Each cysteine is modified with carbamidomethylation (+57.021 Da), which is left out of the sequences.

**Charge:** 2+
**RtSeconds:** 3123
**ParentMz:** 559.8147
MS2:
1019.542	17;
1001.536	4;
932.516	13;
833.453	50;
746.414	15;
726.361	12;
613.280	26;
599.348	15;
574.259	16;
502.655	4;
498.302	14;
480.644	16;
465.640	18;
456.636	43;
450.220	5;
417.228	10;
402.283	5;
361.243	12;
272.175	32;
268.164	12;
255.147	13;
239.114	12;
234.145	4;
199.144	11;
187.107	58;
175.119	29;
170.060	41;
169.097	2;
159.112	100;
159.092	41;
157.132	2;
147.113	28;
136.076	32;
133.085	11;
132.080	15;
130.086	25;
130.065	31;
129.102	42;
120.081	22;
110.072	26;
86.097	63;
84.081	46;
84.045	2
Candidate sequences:
1. VSVSFTHTIK (confident)
PTMs: none
Molecular formula: C51H83N13O15
Error: +1.5 ppm
Matched intensity: 59%
Bond coverage: 8 of 9
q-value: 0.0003
Neutral mass: 1117.615 Da
Order not fixed by the main ion series: T8-I9
Peak labels:
m/z 159.112: a(2)
m/z 86.097: L/I immonium
m/z 187.107: b(2)
m/z 833.453: y(7)
m/z 84.081: K-NH3 immonium
m/z 129.102: y(1)-H2O
m/z 147.113: y(1)
m/z 110.072: H immonium
m/z 130.086: y(1)-NH3
m/z 120.081: F immonium
m/z 1019.542: y(9)
m/z 599.348: y(5)
m/z 746.414: y(6)
m/z 498.302: y(4)
m/z 932.516: y(8)
m/z 239.114: int TH
m/z 361.243: y(3)
m/z 268.164: b(3)-H2O
m/z 417.228: y(7)++
m/z 1001.536: y(9)-H2O
m/z 169.097: b(2)-H2O

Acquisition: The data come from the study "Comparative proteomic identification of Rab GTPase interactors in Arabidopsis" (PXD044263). Sample origin: Arabidopsis thaliana. Experimental condition: strain: Col-0; material: roots; treatment: naphthyl acetic acid; dose: 5 µM; time: 3 days after treatment (17 days growth); medium: 0.3x Murashige and Skoog, 1% sucrose, liquid; extract: anti-GFP co-immunoprecipitation of crosslinked microsomes. Digestion was done with trypsin. MS instrument: Q Exactive.